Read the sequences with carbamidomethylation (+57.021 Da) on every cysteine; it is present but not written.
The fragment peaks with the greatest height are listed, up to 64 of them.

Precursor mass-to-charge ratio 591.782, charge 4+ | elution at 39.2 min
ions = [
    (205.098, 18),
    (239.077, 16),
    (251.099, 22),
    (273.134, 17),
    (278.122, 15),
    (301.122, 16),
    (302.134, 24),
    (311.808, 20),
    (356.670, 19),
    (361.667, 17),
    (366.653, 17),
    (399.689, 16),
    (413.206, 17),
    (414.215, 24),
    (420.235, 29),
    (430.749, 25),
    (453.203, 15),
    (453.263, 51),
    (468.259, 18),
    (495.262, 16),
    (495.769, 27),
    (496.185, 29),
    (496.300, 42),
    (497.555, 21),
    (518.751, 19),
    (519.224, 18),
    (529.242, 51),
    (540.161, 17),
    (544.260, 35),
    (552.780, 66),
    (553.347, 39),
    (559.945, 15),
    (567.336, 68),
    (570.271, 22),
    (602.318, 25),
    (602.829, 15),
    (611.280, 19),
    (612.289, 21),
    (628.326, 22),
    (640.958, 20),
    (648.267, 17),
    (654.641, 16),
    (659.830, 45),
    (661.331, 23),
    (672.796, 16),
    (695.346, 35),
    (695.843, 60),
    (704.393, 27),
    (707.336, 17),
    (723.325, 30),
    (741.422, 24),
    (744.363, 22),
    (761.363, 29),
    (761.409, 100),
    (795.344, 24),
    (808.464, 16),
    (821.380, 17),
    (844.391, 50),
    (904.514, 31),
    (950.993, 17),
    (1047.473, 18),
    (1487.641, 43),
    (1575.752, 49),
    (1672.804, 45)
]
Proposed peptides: {"NWLDVDTMADVDEVGHAHLAR": "99%"}
Modified residues: none; Monoisotopic mass: 2363.0964 Da; Cleavages seen: 13 of 20; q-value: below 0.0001; Source protein: ATP phosphoribosyltransferase (hisG, B8H5P6); Location: 109-129; Observed mass: 2363.099 Da; Stretches of unproven order: N1-L3, V5-T7, H18-R21
Peaks accounted for: y4 496.300, y5 567.336, y6 704.393, y7 761.409, y8^2 430.749, y9^2 495.262, y10^2 552.780, y11^2 602.318, y12^2 659.830, y13^2 695.346, b3 414.215, b4 529.242, b7 844.391, y10-NH3^2 544.260, b5-NH3 611.280, a2 273.134

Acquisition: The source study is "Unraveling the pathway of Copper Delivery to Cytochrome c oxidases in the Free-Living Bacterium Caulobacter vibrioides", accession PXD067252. The biological material was derived from Caulobacter vibrioides NA1000. Sample details: strain: NA1000; material: whole cells. Peptides were produced with trypsin as the protease. The data come from timsTOF Pro.